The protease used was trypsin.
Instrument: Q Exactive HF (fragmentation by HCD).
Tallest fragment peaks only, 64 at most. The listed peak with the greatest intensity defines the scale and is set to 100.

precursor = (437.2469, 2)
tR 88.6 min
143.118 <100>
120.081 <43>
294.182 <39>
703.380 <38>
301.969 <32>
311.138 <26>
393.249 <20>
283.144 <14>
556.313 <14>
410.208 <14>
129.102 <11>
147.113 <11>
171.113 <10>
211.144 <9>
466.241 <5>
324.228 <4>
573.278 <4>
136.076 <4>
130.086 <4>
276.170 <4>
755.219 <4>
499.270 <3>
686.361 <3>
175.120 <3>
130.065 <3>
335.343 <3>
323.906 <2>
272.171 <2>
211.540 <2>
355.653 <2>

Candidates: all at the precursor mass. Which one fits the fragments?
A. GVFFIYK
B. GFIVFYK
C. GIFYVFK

Option: C; peptide: GIFYVFK. Series b and y, matched ions: 1 for A, 2 for B and 6 for C.

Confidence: firm, 99%
Peak labels: 147.11: y1 | 294.18: y2 | 393.25: y3 | 556.31: y4 | 703.38: y5 | 171.11: b2 | 129.10: y1-H2O | 130.09: y1-NH3 | 276.17: y2-H2O | 686.36: y5-NH3 | 143.12: a2 | 283.14: internal-FY-CO | 311.14: internal-FY | 410.21: internal-FYV | 120.08: F immonium | 136.08: Y immonium